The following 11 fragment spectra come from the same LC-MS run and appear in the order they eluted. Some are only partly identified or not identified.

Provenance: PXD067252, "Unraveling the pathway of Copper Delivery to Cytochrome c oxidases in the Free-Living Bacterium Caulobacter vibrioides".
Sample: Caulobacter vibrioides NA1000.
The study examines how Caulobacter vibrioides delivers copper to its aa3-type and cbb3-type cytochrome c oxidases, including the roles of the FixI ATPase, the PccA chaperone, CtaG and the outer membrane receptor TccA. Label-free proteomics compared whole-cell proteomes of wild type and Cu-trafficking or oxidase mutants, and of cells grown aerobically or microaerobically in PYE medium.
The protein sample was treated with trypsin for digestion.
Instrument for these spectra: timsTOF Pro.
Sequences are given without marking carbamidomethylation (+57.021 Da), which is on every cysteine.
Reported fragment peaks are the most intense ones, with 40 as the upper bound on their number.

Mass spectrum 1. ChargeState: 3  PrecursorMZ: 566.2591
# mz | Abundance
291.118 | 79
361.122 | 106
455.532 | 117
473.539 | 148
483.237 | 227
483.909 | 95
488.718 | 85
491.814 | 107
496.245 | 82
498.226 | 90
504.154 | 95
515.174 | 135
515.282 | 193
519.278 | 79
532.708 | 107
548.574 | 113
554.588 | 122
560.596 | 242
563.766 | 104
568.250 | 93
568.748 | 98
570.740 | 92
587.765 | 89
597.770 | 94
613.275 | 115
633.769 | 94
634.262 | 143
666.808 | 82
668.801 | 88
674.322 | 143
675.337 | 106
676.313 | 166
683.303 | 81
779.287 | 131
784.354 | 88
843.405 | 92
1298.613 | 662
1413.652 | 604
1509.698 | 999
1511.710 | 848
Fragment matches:
  519.278 y9++
  1298.613 y12 +GGM(ox)
  1413.652 y13 +N(deam)
  784.354 y15++ +GP
  568.748 b11++
  779.287 b8-H2O
  560.596 p-NH3+++
First choice: EGPN(deam)GGM(ox)HPNKADEVK
Conf.: doubtful, 25%
Precursor neutral mass: 1695.755 Da

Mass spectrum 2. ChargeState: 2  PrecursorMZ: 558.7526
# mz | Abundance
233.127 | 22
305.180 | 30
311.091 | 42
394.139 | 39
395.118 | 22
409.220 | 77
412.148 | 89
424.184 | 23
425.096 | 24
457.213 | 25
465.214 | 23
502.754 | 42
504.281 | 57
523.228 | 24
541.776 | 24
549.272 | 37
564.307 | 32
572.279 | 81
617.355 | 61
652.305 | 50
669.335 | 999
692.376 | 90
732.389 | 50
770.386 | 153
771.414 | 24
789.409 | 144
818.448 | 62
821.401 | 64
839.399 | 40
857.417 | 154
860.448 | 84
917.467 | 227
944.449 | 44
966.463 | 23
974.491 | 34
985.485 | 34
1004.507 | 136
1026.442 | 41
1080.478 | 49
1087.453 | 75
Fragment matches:
  409.220 y3 +YAR
  572.279 y4 +Y
  669.335 y5 +P
  770.386 y6 +T
  857.417 y7 +S
  944.449 y8 +S
  652.305 y5-NH3
  839.399 y7-H2O
  424.184 int PYY
First choice: N(deam)GSSTPYYAR
Conf.: fairly confident, 95%
Monoisotopic mass: 1115.4884 Da
Error: +2.1 ppm
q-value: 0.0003
Taxon: Caulobacter vibrioides
Precursor neutral mass: 1115.491 Da

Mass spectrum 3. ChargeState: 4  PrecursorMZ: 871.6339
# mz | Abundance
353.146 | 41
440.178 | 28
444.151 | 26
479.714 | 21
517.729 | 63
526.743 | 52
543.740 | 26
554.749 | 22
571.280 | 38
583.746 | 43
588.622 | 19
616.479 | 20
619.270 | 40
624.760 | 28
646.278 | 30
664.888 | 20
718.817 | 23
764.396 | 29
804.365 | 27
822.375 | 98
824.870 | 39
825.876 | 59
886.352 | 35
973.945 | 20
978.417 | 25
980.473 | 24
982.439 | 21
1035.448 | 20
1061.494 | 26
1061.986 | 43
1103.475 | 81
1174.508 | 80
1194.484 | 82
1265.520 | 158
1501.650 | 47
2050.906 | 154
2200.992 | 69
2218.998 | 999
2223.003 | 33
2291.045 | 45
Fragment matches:
  824.870 y16++
  982.439 y19++ +SDI
  2050.906 y20 +S
  2218.998 y22 +PA
  822.375 b9
  517.729 b11++ +PD
  1194.484 b12 +C
  1265.520 b13 +A
  2200.992 y22-H2O
  804.365 b9-H2O
First choice: ASEAPHASAPDCAPASSDIPQQDGGSTN(deam)GHGHDLK
Conf.: tentative, 45%
Other possibilities: ASEAPHASAPDCAPASSDIPQ(deam)QDGGSTNGHGHDLK, doubtful, 5%; ASEAPHASAPDCAPASSDIPQQ(deam)DGGSTNGHGHDLK, doubtful, 5%
Positional isomers that this scan does not fully resolve.
Precursor neutral mass: 3482.506 Da

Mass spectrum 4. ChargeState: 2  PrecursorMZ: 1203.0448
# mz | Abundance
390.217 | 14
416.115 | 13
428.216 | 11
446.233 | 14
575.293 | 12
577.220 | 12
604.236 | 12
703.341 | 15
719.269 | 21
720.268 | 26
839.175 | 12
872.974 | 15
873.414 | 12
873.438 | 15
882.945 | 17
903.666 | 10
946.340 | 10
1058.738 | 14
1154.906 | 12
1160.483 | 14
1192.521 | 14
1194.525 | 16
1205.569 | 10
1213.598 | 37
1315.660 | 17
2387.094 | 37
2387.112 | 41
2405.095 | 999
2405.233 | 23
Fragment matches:
  446.233 y4
  703.341 y6 +EQ
  873.438 y8 +AV
  1213.598 y11 +PDQ
  604.236 b5
  719.269 b6 +N(deam)
  1192.521 b11
  1194.525 p-NH3++
  2405.095 p
First choice: AM(ox)EQQN(deam)GTTLTPDQAVEQGVDR
Conf.: fairly confident, 85%
Monoisotopic mass: 2404.0812 Da
Error: -2.6 ppm
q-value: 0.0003
Taxon: Caulobacter vibrioides
Precursor neutral mass: 2404.075 Da

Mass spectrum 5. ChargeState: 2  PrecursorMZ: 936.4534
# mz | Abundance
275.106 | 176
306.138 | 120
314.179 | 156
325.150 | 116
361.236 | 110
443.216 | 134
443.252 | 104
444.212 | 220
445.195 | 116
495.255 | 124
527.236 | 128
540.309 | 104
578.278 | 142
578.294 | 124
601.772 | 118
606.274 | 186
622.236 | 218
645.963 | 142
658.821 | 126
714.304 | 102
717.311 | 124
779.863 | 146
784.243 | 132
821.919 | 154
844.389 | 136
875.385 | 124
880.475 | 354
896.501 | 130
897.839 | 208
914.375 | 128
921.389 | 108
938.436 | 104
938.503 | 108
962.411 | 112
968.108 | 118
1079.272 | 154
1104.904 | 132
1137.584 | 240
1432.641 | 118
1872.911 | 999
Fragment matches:
  880.475 y8
  1137.584 y10 +QQ(deam)
  779.863 y13++ +EYE
  844.389 y14++ +E
  443.216 b4
  606.274 b5 +Y
  717.311 b6-H2O
  578.278 a5
First choice: LAEEYEQQ(deam)YADGLITK
Conf.: tentative, 45%
Other possibilities: LAEEYEQ(deam)QYADGLITK, doubtful, 35%
Positional isomers that this scan does not fully resolve.
Precursor neutral mass: 1870.892 Da

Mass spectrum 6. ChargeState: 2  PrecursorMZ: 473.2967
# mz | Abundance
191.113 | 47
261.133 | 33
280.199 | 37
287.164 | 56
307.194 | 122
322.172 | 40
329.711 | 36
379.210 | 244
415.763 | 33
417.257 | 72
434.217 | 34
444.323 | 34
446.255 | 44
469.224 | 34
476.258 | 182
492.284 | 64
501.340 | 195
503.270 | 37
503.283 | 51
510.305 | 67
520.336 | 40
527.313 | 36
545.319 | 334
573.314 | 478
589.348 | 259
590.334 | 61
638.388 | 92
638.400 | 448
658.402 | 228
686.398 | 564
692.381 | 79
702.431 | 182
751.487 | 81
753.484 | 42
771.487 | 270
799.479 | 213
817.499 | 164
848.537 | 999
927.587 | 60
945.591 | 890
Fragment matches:
  444.323 y4
  501.340 y5 +G
  638.400 y6 +H
  751.487 y7 +L
  848.537 y8 +P
  573.314 b6
  287.164 b6++
  686.398 b7 +L
  799.479 b8 +L
  280.199 a3
  545.319 a6
  658.402 a7
  771.487 a8
  945.591 p
  379.210 int LHGA
  589.348 int PLHGAL
First choice: PPLHGALLK
Conf.: confident, 99%
Monoisotopic mass: 944.5807 Da
Error: -2.0 ppm
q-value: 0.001
Taxon: Caulobacter vibrioides
Precursor neutral mass: 944.579 Da

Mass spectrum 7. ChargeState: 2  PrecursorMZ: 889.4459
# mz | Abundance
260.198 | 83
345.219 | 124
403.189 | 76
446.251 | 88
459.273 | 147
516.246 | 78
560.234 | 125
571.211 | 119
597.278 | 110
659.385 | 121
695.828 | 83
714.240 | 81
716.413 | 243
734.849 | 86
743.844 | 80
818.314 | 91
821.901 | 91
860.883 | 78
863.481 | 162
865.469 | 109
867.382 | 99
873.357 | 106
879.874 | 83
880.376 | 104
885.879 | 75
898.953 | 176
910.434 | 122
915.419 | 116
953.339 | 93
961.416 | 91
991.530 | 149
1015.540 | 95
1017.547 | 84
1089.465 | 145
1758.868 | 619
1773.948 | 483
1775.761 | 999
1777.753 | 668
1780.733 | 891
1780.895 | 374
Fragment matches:
  345.219 y3 +IGR
  459.273 y4 +N
  659.385 y6 +SL
  716.413 y7 +G
  863.481 y8 +F
  991.530 y9 +Q
  560.234 b5
  915.419 b8 +NIQ
First choice: SQSQQ(deam)NIQFGSLNIGR
Conf.: doubtful, 35%
Other possibilities: SQ(deam)SQQNIQFGSLNIGR, doubtful, 30%; SQSQ(deam)QNIQFGSLNIGR, doubtful, 25%
Positional isomers that this scan does not fully resolve.
Taxon: Caulobacter vibrioides
Precursor neutral mass: 1776.877 Da

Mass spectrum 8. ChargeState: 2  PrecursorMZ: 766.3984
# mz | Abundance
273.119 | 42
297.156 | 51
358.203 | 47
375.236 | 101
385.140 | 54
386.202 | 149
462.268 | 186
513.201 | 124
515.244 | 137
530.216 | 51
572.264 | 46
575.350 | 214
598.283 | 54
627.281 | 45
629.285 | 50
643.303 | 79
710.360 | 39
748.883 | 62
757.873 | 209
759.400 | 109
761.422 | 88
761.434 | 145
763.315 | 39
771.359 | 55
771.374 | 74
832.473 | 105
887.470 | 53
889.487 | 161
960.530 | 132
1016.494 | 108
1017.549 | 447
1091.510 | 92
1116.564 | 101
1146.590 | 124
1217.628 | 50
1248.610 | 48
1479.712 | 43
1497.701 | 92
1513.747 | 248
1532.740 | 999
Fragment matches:
  375.236 y3 +TVR
  462.268 y4 +S
  575.350 y5 +L
  761.434 y6 +W
  832.473 y7 +A
  889.487 y8 +G
  960.530 y9 +A
  1017.549 y10 +G
  1146.590 y11 +E
  1217.628 y12 +A
  386.202 b4
  515.244 b5 +E
  572.264 b6 +G
  643.303 b7 +A
  771.359 b9 +GA
  358.203 y3-NH3
  297.156 b3-H2O
  757.873 p-NH3++
  273.119 int SNA
First choice: LSNAEGAGAWLSTVR
Conf.: confident, 99%
Monoisotopic mass: 1530.7791 Da
Error: +2.1 ppm
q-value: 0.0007
Taxon: Caulobacter vibrioides
Precursor neutral mass: 1530.782 Da

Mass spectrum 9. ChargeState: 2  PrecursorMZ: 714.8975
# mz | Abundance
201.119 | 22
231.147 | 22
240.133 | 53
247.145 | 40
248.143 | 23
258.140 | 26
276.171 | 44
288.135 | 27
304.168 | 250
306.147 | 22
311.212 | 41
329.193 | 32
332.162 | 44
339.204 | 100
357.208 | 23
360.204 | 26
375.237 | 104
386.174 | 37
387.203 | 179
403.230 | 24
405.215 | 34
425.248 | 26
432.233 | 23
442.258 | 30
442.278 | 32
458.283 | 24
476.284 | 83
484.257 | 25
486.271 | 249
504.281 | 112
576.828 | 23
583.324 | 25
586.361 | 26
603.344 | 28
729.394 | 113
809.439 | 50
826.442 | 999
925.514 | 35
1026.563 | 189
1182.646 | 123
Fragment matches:
  329.193 y3 +AT(-h2o)R
  442.278 y4 +L
  729.394 y7 +ASE
  826.442 y8 +P
  925.514 y9 +V
  1026.563 y10 +T
  1182.646 y12 +GV
  247.145 b2 +VF
  304.168 b3 +G
  403.230 b4 +V
  504.281 b5 +T
  603.344 b6 +V
  425.248 y4-NH3
  405.215 y8-NH3++
  583.324 y12-NH3++
  486.271 b5-H2O
  276.171 a3
  375.237 a4
  476.284 a5
First choice: VFGVTVPASELAT(-h2o)R
Conf.: leaning, 80%
Precursor neutral mass: 1427.780 Da

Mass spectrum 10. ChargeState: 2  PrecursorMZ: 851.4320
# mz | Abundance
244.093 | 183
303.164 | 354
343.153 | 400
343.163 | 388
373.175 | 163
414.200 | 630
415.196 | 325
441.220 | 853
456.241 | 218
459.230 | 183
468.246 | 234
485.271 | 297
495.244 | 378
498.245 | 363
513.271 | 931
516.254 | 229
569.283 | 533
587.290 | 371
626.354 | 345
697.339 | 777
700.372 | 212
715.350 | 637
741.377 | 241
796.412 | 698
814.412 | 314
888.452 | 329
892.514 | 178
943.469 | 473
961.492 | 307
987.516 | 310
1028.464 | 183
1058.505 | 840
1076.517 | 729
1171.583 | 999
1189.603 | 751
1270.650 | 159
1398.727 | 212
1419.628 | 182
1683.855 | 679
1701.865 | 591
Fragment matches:
  459.230 y5
  516.254 y6 +G
  587.290 y7 +A
  715.350 y8 +Q
  814.412 y9 +V
  961.492 y10 +F
  1076.517 y11 +D
  1189.603 y12 +L
  414.200 b4
  513.271 b5 +V
  626.354 b6 +L
  741.377 b7 +D
  888.452 b8 +F
  987.516 b9 +V
  441.220 y5-H2O
  498.245 y6-H2O
  569.283 y7-H2O
  697.339 y8-H2O
  796.412 y9-H2O
  943.469 y10-H2O
  1058.505 y11-H2O
  1171.583 y12-H2O
  1270.650 y13-H2O
  1398.727 y14-H2O
  485.271 a5
  1701.865 p
  244.093 int DQ
  343.163 int VDQ
First choice: AVDQVLDFVQAGST(-h2o)GGR
Conf.: tentative, 50%
Other possibilities: AVDQVLDFVQAGS(-h2o)TGGR, tentative, 40%
Positional isomers that this scan does not fully resolve.
Taxon: Caulobacter vibrioides
Precursor neutral mass: 1700.849 Da

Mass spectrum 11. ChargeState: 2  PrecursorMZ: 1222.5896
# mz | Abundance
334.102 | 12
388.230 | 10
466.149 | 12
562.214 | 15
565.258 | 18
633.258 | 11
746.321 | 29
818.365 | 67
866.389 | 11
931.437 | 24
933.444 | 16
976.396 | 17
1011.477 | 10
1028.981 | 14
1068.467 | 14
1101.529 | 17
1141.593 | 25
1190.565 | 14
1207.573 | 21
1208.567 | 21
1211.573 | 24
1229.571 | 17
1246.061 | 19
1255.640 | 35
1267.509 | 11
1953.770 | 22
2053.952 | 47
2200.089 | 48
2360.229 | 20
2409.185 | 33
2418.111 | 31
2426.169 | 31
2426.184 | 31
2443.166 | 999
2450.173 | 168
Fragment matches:
  818.365 y7
  931.437 y8 +I
  1141.593 y10 +PL
  1255.640 y11 +N
  562.214 b5
  633.258 b6 +A
  976.396 b9 +LDD
  2443.166 p
First choice: IM(ox)EGDALDDVINPLIAEDQAER as its M+1 isotope
Conf.: fairly confident, 90%
Monoisotopic mass: 2442.1584 Da
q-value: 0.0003
Taxon: Caulobacter vibrioides
Precursor neutral mass: 2443.165 Da (M+1 peak)